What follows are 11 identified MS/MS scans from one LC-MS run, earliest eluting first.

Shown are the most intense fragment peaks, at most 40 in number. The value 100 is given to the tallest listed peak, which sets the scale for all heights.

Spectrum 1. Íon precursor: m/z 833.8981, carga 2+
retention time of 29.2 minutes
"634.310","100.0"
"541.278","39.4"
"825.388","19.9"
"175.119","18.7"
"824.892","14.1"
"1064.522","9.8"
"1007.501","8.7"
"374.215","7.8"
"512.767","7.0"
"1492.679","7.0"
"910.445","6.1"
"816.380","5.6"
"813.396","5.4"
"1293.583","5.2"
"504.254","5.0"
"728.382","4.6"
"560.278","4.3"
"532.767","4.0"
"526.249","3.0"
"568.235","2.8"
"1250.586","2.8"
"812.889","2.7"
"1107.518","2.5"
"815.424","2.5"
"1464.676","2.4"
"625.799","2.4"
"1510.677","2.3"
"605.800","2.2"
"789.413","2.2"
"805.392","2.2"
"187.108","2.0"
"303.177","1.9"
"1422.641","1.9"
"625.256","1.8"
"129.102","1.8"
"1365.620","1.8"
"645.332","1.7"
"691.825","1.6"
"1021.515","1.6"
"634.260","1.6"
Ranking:
#1 GGLGDGEGPPGGRGEAQR, confident
Chemical formula: C66H107N25O26
Intensity explained: 90%
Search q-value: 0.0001
Peak labels:
* 175.12 = y1
* 303.18 = y2
* 374.22 = y3
* 504.25 = y10-NH3++
* 512.77 = y10++
* 532.77 = y11-NH3++
* 541.28 = y11++
* 560.28 = y5
* 568.24 = b7-H2O
* 605.80 = y12++
* 625.26 = b8-H2O
* 625.80 = y13-NH3++
* 634.31 = y13++
* 691.83 = y14++
* 805.39 = y17++
* 813.40 = y8-NH3
* 824.89 = parent-H2O++
* 825.39 = parent-NH3++
* 910.45 = y9-NH3
* 1007.50 = y10-NH3
* 1064.52 = y11-NH3
* 1107.52 = b13
* 1250.59 = y13-NH3
* 1293.58 = b15
* 1365.62 = y14-NH3
* 1422.64 = y15-NH3
* 1464.68 = a17
* 1492.68 = b17

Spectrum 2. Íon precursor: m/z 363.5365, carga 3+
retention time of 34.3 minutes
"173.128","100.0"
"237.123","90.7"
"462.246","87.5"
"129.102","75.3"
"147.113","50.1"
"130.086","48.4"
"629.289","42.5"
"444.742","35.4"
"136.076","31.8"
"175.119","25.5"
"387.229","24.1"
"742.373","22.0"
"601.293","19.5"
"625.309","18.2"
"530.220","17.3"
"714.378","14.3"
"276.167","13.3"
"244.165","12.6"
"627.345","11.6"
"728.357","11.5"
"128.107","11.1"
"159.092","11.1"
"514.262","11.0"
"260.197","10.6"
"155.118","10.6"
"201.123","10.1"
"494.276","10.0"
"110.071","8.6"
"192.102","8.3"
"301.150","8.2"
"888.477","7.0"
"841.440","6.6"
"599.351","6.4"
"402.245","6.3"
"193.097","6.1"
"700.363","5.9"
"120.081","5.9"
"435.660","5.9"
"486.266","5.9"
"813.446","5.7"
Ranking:
#1 TVDEREVLK, confident
Chemical formula: C46H81N13O17
Intensity explained: 47%
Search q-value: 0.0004
Peak labels:
* 129.10 = y1-H2O
* 130.09 = y1-NH3
* 147.11 = y1
* 173.13 = a2
* 201.12 = b2
* 260.20 = y2
* 301.15 = b5++
* 387.23 = y6++
* 444.74 = y7++
* 494.28 = y8++
* 514.26 = EREV internal
* 530.22 = DERE internal
* 601.29 = b5
* 888.48 = y7

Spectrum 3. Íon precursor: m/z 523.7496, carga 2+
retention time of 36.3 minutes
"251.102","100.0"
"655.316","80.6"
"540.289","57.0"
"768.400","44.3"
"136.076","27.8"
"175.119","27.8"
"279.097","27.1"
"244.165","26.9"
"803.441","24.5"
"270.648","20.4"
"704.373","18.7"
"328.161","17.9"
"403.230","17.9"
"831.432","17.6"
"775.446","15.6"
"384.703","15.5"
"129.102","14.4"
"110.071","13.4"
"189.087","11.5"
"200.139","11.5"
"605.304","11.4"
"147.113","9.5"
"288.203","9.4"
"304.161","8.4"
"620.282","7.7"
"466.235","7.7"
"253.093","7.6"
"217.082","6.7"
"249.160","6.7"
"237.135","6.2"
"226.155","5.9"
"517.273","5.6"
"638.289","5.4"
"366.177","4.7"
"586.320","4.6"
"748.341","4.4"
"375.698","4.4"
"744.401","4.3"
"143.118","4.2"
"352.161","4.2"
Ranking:
#1 DYIDHVER, confident
Chemical formula: C45H67N13O16
Intensity explained: 69%
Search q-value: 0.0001
Peak labels:
* 110.07 = imm(H)
* 136.08 = imm(Y)
* 175.12 = y1
* 237.14 = HV internal
* 251.10 = a2
* 253.09 = DH internal
* 270.65 = y4++
* 279.10 = b2
* 304.16 = y2
* 328.16 = y5++
* 352.16 = DHV internal
* 366.18 = IDH internal
* 375.70 = y6-H2O++
* 384.70 = y6++
* 403.23 = y3
* 466.24 = y7++
* 540.29 = y4
* 638.29 = y5-NH3
* 655.32 = y5
* 768.40 = y6

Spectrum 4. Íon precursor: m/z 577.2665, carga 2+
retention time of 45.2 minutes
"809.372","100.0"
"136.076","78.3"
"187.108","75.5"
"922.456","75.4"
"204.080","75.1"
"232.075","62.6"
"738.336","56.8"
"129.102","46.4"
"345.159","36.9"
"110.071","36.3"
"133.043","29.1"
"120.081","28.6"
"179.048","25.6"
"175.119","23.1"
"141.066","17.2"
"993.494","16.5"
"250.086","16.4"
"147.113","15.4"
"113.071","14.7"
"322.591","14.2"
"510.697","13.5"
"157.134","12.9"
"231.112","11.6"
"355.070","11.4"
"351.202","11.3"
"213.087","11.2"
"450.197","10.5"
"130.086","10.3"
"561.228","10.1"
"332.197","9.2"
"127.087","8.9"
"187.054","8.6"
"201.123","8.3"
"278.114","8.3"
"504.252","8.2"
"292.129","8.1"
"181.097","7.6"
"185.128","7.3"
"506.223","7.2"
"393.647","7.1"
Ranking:
#1 C[Carbamidomethyl]ALAC[Carbamidomethyl]QQFR, confident
Chemical formula: C47H76N16O14S2
Intensity explained: 51%
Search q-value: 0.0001
Peak labels:
* 120.08 = imm(F)
* 133.04 = a1
* 157.13 = AL-CO internal
* 175.12 = y1
* 185.13 = AL internal
* 204.08 = a2
* 232.08 = b2
* 345.16 = b3
* 738.34 = y5
* 809.37 = y6
* 922.46 = y7
* 993.49 = y8

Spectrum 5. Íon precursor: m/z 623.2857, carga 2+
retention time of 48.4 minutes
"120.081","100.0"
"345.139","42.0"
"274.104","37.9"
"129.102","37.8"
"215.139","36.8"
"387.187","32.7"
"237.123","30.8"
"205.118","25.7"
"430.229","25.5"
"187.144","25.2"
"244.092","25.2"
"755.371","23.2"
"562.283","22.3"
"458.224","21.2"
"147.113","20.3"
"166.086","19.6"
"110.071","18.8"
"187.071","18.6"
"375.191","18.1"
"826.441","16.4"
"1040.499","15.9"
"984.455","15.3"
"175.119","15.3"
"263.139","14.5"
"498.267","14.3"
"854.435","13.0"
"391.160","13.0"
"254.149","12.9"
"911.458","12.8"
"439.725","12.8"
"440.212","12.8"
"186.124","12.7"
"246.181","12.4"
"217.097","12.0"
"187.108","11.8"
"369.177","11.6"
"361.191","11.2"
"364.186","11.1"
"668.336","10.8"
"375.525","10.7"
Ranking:
#1 FNDNAWHDVK, confident
Chemical formula: C56H76N16O17
Intensity explained: 26%
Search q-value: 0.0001
Peak labels:
* 110.07 = imm(H)
* 120.08 = imm(F)
* 129.10 = y1-H2O
* 147.11 = y1
* 246.18 = y2
* 498.27 = y4
* 984.46 = y8

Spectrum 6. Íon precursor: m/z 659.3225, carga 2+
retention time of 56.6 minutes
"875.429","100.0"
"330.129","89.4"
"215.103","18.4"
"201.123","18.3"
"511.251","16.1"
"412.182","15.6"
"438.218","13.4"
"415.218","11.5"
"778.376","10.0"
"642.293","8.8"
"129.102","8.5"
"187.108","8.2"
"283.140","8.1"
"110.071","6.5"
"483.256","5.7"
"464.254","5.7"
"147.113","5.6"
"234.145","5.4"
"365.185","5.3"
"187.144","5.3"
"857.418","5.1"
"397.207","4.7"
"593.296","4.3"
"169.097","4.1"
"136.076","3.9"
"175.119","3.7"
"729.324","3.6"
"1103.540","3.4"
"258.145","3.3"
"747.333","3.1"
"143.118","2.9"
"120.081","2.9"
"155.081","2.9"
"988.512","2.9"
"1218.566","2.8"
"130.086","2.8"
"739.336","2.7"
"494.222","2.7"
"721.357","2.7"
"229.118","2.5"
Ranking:
#1 VDDIPGQEVMSK, confident
Chemical formula: C55H92N14O21S
Intensity explained: 85%
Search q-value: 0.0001
Peak labels:
* 129.10 = y1-H2O
* 130.09 = y1-NH3
* 147.11 = y1
* 155.08 = PG internal
* 187.11 = a2
* 201.12 = DI-CO internal
* 215.10 = b2
* 229.12 = DI internal
* 234.15 = y2
* 283.14 = PGQ internal
* 330.13 = b3
* 365.19 = y3
* 412.18 = PGQE internal
* 438.22 = y8++
* 464.25 = y4
* 511.25 = PGQEV internal
* 593.30 = y5
* 642.29 = PGQEVM internal
* 721.36 = y6
* 778.38 = y7
* 857.42 = y8-H2O
* 875.43 = y8
* 988.51 = y9
* 1103.54 = y10
* 1218.57 = y11

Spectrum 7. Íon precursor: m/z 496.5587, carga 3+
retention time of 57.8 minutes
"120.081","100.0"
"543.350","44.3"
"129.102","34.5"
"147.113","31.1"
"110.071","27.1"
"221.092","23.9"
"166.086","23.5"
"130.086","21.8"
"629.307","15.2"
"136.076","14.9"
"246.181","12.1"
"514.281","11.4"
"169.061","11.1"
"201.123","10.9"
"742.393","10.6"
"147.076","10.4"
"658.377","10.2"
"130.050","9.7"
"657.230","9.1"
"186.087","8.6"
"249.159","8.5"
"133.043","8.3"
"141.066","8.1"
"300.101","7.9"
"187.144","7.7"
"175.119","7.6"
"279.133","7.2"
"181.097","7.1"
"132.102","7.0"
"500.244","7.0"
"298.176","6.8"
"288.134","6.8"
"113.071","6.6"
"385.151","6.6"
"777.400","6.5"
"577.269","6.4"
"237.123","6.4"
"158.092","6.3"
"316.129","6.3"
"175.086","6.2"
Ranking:
#1 QGMEDGGALDHMVK, fairly confident
Chemical formula: C60H98N18O22S2
Intensity explained: 37%
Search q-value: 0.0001
Peak labels:
* 110.07 = imm(H)
* 129.10 = y1-H2O
* 130.09 = y1-NH3
* 147.11 = y1
* 158.09 = a2
* 169.06 = b2-NH3
* 186.09 = b2
* 246.18 = y2
* 300.10 = b3-NH3
* 514.28 = y4
* 577.27 = y11-H2O++
* 629.31 = y5
* 657.23 = b7-H2O
* 742.39 = y6

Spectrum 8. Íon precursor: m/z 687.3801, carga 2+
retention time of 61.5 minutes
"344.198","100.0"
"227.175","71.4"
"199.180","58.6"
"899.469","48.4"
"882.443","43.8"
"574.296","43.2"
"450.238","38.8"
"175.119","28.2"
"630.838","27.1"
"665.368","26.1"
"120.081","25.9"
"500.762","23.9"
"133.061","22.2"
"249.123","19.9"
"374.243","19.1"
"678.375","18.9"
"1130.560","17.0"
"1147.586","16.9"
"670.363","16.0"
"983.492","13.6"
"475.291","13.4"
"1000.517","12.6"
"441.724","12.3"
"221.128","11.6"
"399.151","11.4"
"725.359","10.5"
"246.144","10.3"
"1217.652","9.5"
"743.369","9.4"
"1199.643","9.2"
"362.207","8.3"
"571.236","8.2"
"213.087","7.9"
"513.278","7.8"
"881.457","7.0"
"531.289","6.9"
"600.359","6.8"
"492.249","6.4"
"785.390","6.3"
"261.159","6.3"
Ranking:
#1 ILFTPDSPATRR, confident
Chemical formula: C61H100N18O18
Intensity explained: 86%
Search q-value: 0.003
Peak labels:
* 120.08 = imm(F)
* 175.12 = y1
* 199.18 = a2
* 213.09 = PD internal
* 221.13 = FT-CO internal
* 227.18 = b2
* 249.12 = FT internal
* 261.16 = LF internal
* 344.20 = y6++
* 362.21 = LFT internal
* 374.24 = b3
* 441.72 = y8-NH3++
* 450.24 = y8++
* 475.29 = b4
* 492.25 = y9-NH3++
* 500.76 = y9++
* 574.30 = y10++
* 600.36 = y5
* 630.84 = y11++
* 670.36 = y6-NH3
* 678.38 = parent-H2O++
* 785.39 = y7-NH3
* 881.46 = y8-H2O
* 882.44 = y8-NH3
* 899.47 = y8
* 983.49 = y9-NH3
* 1000.52 = y9
* 1130.56 = y10-NH3
* 1147.59 = y10
* 1199.64 = b11

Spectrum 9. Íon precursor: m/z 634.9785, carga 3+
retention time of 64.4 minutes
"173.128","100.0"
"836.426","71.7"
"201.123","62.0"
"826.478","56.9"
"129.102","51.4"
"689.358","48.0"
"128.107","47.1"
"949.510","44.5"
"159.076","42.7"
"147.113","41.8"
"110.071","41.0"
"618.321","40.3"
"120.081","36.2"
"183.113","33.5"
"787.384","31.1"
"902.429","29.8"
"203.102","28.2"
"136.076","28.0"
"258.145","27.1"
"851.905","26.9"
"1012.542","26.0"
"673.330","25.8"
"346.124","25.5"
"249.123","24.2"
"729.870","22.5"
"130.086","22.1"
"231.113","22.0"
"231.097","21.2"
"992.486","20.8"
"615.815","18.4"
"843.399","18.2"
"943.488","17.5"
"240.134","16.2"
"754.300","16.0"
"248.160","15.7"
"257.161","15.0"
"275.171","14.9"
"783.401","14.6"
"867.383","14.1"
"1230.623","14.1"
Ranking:
#1 VTEDLDSGHLFAGGTQQK, confident
Chemical formula: C81H127N23O30
Intensity explained: 75%
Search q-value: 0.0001
Peak labels:
* 110.07 = imm(H)
* 120.08 = imm(F)
* 129.10 = y1-H2O
* 130.09 = y1-NH3
* 147.11 = y1
* 159.08 = GT internal
* 173.13 = a2
* 183.11 = b2-H2O
* 201.12 = b2
* 203.10 = TE-CO internal
* 231.10 = TE internal
* 257.16 = y2-H2O
* 258.15 = y2-NH3
* 275.17 = y2
* 346.12 = TED internal
* 615.82 = y12++
* 618.32 = y6
* 673.33 = y13++
* 689.36 = y7
* 729.87 = y14++
* 787.38 = y15++
* 836.43 = y8
* 843.40 = y16-NH3++
* 851.91 = y16++
* 902.43 = y17++
* 949.51 = y9
* 1230.62 = y12

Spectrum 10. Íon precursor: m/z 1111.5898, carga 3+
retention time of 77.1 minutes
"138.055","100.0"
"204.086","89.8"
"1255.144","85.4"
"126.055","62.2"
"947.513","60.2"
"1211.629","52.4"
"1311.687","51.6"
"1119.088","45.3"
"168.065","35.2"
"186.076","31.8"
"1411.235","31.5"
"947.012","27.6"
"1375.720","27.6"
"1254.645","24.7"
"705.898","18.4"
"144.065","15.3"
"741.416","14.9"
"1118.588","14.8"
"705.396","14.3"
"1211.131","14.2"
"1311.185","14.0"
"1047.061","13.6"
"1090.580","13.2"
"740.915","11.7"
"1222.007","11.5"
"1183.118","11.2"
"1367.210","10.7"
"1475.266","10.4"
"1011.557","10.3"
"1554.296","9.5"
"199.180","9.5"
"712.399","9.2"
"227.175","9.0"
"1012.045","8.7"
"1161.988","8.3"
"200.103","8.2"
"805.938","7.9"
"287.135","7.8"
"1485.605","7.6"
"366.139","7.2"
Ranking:
#1 ILSAQAQLSGQGSAQPSVEAPATPRPTATQLTR, fairly confident
Chemical formula: C141H238N44O49
Intensity explained: 24%
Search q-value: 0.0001
Peak labels:
* 199.18 = a2
* 227.18 = b2
* 705.40 = y13++
* 705.90 = y13++ isotope
* 712.40 = b7
* 740.92 = y14++
* 741.42 = y14++ isotope
* 947.01 = y18++
* 947.51 = y18++ isotope
* 1118.59 = y22++
* 1211.13 = y24++
* 1254.65 = y25++
* 1311.19 = y26++

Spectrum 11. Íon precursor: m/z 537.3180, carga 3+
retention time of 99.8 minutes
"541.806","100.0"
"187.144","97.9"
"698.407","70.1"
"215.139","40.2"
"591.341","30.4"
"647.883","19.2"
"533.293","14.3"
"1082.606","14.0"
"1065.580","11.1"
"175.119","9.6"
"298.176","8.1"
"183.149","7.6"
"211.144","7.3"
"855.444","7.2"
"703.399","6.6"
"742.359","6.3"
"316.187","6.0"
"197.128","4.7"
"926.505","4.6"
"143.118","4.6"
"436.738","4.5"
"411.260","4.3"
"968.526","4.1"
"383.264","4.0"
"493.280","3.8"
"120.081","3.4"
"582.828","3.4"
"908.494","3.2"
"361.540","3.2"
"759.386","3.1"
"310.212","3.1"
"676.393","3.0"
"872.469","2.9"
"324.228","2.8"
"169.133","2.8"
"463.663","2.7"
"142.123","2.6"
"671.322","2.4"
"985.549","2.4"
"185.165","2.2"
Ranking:
#1 TLTLVPLLANNRER, confident
Chemical formula: C70H124N22O21
Intensity explained: 92%
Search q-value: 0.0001
Peak labels:
* 175.12 = y1
* 183.15 = PL-CO internal
* 187.14 = a2
* 197.13 = b2-H2O
* 211.14 = PL internal
* 215.14 = b2
* 298.18 = b3-H2O
* 310.21 = LVP internal
* 316.19 = b3
* 324.23 = PLL internal
* 411.26 = b4-H2O
* 436.74 = y7++
* 493.28 = y8++
* 533.29 = y9-NH3++
* 541.81 = y9++
* 582.83 = y10-NH3++
* 591.34 = y10++
* 647.88 = y11++
* 671.32 = y5-NH3
* 698.41 = y12++
* 742.36 = y6-NH3
* 759.39 = y6
* 855.44 = y7-NH3
* 872.47 = y7
* 968.53 = y8-NH3
* 985.55 = y8
* 1065.58 = y9-NH3
* 1082.61 = y9

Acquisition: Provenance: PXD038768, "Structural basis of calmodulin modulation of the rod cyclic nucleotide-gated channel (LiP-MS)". Sample from Bos taurus. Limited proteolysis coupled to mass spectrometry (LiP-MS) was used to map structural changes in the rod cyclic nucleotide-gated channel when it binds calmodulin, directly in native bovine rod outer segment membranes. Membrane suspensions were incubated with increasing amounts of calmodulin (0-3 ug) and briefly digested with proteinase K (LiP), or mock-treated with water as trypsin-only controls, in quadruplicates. Peptides were produced with trypsin as the protease. Instrument = Orbitrap Exploris 480; fragmentation = HCD.